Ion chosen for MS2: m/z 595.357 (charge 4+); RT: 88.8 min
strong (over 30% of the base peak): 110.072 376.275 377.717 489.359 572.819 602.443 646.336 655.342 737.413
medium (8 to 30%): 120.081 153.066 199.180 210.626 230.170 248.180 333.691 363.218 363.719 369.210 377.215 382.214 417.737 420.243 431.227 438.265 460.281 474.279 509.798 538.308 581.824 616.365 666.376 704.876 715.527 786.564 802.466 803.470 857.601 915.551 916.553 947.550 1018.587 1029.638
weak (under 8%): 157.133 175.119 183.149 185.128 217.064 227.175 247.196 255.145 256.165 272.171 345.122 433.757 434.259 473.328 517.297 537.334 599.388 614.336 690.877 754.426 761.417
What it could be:
1) [TMT6plex]-AHVEAPIAGSM[Oxidation]VLAAILLK[TMT6plex] | 99%
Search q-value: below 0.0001
Observed mass: 2377.399 Da
Assigned peaks: {"immonium H": 110.072, "internal IA-28": 157.133, "internal IA": 185.128, "internal IL-28": 199.180, "internal IL": 227.175, "whole tag": 230.170, "internal LAA": 256.165, "b4(2+)": 333.691, "b5(2+)": 369.210, "y1": 376.275, "b6(2+)": 417.737, "b2": 438.265, "b7(2+)": 474.279, "y2": 489.359, "b8(2+)": 509.798, "b3": 537.334, "b9(2+)": 538.308, "b10-18(2+)": 572.819, "b10(2+)": 581.824, "y3": 602.443, "b11-18(2+)": 646.336, "b11(2+)": 655.342, "b4": 666.376, "b12(2+)": 704.876, "y4": 715.527, "b5": 737.413, "b13(2+)": 761.417, "y5": 786.564, "y6": 857.601, "b7": 947.550, "b8": 1018.587}

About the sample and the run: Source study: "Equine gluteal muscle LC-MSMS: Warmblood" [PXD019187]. The sample originates from Equus caballus. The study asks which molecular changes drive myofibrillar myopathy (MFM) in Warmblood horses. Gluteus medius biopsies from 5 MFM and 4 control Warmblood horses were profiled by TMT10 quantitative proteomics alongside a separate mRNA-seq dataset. Peptides were generated by digestion with trypsin. The experiment used Q Exactive HF as its mass spectrometer.